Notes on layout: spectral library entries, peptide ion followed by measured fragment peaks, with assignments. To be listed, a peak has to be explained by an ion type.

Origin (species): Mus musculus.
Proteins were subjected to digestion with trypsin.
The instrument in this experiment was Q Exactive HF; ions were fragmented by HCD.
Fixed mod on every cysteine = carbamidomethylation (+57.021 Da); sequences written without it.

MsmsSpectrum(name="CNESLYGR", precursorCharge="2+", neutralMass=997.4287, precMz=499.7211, mzs=[84.045,86.097,102.055,133.043,136.076,175.119,232.140,258.055,275.079,378.176,387.096,395.203,404.121,474.131,490.715,491.209,508.287,595.320,706.347,724.365,838.397], intensities=[11,100,21,81,79,35,54,24,37,14,12,68,13,13,15,19,37,89,12,48,11], annotation=["imm(E-H2O)","imm(L/I)","imm(E)","a1","imm(Y)","y1","y2","b2-NH3","b2","y3-NH3","b3-NH3","y3","b3","b4-NH3","prec-H2O++","prec-NH3++","y4","y5","y6-H2O","y6","y7"])
Probability: 99%

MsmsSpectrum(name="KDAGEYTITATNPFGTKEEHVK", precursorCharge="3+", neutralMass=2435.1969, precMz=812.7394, mzs=[216.097,226.119,244.130,246.180,383.238,481.733,490.237,512.281,586.310,641.328,643.323,664.293,765.342,769.419,852.448,860.400,878.424,927.492,961.456,979.458,1050.506,1061.516,1074.551,1133.552,1151.539,1154.553,1171.604,1248.576,1265.588,1285.642,1286.640], intensities=[16,11,11,20,20,15,20,23,52,17,15,18,22,13,13,17,50,62,16,32,32,13,22,17,17,24,100,18,46,16,23], annotation=["TN internal","b2-H2O","b2","y2","y3","b9-NH3++","b9++","y4","y10++","y5","y11++","b6","b7","y6","y7-H2O","b8-H2O","b8","y8","b9-H2O","b9","b10","y19++","y9","b11-H2O","b11","y21++","y10","b12-NH3","b12","y11","y11 isotope"])
Probability: 99%

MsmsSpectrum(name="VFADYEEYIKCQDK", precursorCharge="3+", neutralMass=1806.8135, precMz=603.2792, mzs=[129.103,130.087,136.076,147.113,187.072,191.117,219.112,219.149,247.144,259.094,262.139,265.118,279.098,293.114,334.140,350.133,373.174,390.200,408.140,422.156,479.177,532.217,537.186,542.266,550.229,606.782,660.318,661.304,678.326,688.312,745.827,781.345,791.411,854.882,936.460,954.473,1065.498,1066.484,1083.516,1212.555,1375.615], intensities=[70,16,53,24,5,10,7,100,31,9,10,13,8,19,14,13,6,5,5,13,7,8,5,6,36,9,6,6,48,24,17,41,30,16,5,37,7,7,27,20,5], annotation=["y1-H2O","y1-NH3","imm(Y)","y1","AD internal","FA-CO internal","FA internal","a2","b2","EE internal","y2","YE-CO internal","DY internal","YE internal","FAD internal","ADY internal","y3-NH3","y3","DYE internal","YEE internal","ADYE internal","y4-H2O","DYEE internal","y8++","y4","y9++","y5-H2O","y5-NH3","y5","y10++","y11++","y12++","y6","y13++","y7-H2O","y7","y8-H2O","y8-NH3","y8","y9","y10"])
Probability: 99%